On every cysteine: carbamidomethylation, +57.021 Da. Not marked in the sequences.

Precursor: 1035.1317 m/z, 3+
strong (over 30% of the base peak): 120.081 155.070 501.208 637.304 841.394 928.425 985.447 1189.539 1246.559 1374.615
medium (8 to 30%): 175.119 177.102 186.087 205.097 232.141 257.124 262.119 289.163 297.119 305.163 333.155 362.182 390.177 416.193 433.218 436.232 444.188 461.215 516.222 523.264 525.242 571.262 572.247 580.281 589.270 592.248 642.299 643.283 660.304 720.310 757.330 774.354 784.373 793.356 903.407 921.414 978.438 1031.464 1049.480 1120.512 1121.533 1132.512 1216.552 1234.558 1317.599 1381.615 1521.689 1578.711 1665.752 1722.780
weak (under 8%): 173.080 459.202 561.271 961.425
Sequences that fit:
1. QGAGFGAAGGFGAAGGFGSGFGAGGFGSGFGGSFGGR: 99%
Modified residues: none
Precursor error: -0.8 ppm
Share of listed intensity explained: 87%
Backbone bonds with an ion: 31 of 36
Source protein: KRT4 protein (KRT4, A4IFP2)
Location: 70-106
Taxon: Bos taurus
Observed mass: 3102.373 Da
Residues the ladder does not order: Q1-G2, G4-F5, G6-A7
Fragment annotation: immonium F (120.081), y1 (175.119), internal GF-CO (177.102), b2 (186.087), internal GF (205.097), y2 (232.141), b3 (257.124), internal GFG (262.119), y3 (289.163), b4-NH3 (297.119), internal GAGF (333.155), a5 (433.218), y4 (436.232), b5-NH3 (444.188), b5 (461.215), b6-NH3 (501.208), y5 (523.264), b7-H2O (571.262), b7-NH3 (572.247), y6 (580.281), b7 (589.270), y7 (637.304), b8-H2O (642.299), b8-NH3 (643.283), b8 (660.304), b10-NH3 (757.330), b10 (774.354), y8 (784.373), y9 (841.394), b11-H2O (903.407), b11 (921.414), y10 (928.425), b12-NH3 (961.425), b12 (978.438), y11 (985.447), b13-H2O (1031.464), b13 (1049.480), b14 (1120.512), y12 (1132.512), y13 (1189.539), b16-H2O (1216.552), b16 (1234.558), y14 (1246.559), y15 (1317.599), y16 (1374.615), b17 (1381.615), y17 (1521.689), y18 (1578.711), y19 (1665.752), y20 (1722.780)

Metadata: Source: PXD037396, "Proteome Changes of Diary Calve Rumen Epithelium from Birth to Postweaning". Sampled organism(s): Bos taurus. Experimental condition: strain: Holstein; material: rumen epithelium. The peptides result from digestion with trypsin. Acquired on Q Exactive HF with HCD.